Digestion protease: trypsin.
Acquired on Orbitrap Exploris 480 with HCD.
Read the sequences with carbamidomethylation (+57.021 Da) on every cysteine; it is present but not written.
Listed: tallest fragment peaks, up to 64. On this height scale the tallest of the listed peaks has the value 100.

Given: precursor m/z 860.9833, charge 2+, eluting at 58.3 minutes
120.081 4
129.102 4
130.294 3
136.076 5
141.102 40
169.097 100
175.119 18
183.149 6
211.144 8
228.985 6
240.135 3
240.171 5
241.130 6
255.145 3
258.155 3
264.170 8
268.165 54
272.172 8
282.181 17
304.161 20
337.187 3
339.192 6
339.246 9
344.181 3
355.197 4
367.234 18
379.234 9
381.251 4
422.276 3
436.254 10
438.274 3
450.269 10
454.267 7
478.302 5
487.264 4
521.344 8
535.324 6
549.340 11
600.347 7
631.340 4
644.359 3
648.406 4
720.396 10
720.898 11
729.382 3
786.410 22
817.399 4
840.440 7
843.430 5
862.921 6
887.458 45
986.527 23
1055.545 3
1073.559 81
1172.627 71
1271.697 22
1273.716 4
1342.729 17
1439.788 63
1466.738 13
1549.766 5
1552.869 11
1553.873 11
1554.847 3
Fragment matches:
141.102: a2
169.097: b2
175.119: y1
183.149: internal-PL-CO
211.144: internal-PL
255.145: y2-NH3
264.170: b3-H2O
268.165: internal-PAV
272.172: y2
282.181: b3
367.234: internal-PAVV
379.234: b4
381.251: internal-LPAV
422.276: a5
450.269: b5
454.267: internal-PAVVS
478.302: internal-PLPAV
487.264: y4
521.344: a6
549.340: b6
600.347: y5
648.406: b7
720.396: y14^2
720.898: y14^2 isotope
729.382: y6
786.410: y7
887.458: y8
986.527: y9
1055.545: y10-H2O
1073.559: y10
1172.627: y11
1271.697: y12
1342.729: y13
1439.788: y14
1552.869: y15
1553.873: y15 isotope
Match: APLPAVVSVTGEINTPR (very strong, 99%)
Mods: none
Molecular formula: C76H129N21O24
Error: +0.1 ppm
Backbone bonds with an ion: 14 of 16
Termini: one end was not made by the enzyme